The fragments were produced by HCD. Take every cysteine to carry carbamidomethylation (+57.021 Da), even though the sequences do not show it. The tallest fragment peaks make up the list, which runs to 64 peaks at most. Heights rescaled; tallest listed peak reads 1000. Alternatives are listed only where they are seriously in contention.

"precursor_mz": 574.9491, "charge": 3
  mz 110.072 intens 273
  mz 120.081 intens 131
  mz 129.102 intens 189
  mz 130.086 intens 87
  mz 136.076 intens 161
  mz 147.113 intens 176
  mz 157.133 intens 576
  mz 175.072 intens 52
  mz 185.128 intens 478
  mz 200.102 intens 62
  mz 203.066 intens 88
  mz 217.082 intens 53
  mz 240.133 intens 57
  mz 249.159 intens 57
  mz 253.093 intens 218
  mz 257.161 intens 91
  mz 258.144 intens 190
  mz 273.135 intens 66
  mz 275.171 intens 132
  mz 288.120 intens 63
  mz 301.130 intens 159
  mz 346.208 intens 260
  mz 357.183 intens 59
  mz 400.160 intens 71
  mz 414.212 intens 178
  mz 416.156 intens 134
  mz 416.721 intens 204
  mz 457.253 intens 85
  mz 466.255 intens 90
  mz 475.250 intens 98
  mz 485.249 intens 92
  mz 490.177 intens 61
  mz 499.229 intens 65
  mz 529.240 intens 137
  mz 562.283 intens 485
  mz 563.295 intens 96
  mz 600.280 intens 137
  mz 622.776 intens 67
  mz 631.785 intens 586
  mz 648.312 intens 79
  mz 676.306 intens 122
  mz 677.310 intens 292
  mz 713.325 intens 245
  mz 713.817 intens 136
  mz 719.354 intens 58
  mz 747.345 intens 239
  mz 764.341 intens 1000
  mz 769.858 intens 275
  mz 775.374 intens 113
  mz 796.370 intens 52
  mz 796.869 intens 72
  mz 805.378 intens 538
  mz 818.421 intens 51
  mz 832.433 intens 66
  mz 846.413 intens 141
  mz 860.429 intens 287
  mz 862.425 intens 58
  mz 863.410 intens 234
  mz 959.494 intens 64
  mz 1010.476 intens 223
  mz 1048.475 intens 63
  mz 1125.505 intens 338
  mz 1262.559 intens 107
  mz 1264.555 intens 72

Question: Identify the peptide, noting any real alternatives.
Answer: IALYHDFVSDSEAQK (firm)

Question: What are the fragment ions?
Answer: H immonium (110.072) | F immonium (120.081) | y1-18 (129.102) | y1-17 (130.086) | Y immonium (136.076) | y1 (147.113) | a2 (157.133) | SD-28 internal (175.072) | b2 (185.128) | AQ internal (200.102) | SD internal (203.066) | SE internal (217.082) | HD internal (253.093) | y2-18 (257.161) | y2-17 (258.144) | y5-17^2+ (273.135) | y2 (275.171) | SEA internal (288.120) | YH internal (301.130) | y3 (346.208) | b6^2+ (357.183) | HDF internal (400.160) | LYH internal (414.212) | YHD internal (416.156) | y4 (475.250) | ALYH internal (485.249) | HDFV internal (499.229) | LYHD internal (529.240) | y5 (562.283) | y11-18^2+ (622.776) | y11^2+ (631.785) | y6 (677.310) | y7 (764.341) | y13^2+ (769.858) | y14-18^2+ (796.370) | y14-17^2+ (796.869) | y14^2+ (805.378) | a7 (832.433) | b7 (860.429) | y8 (863.410) | b8 (959.494) | y9 (1010.476) | y10 (1125.505) | y11 (1262.559)

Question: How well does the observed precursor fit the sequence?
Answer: theoretical_mz=574.9493; error=-0.3 ppm.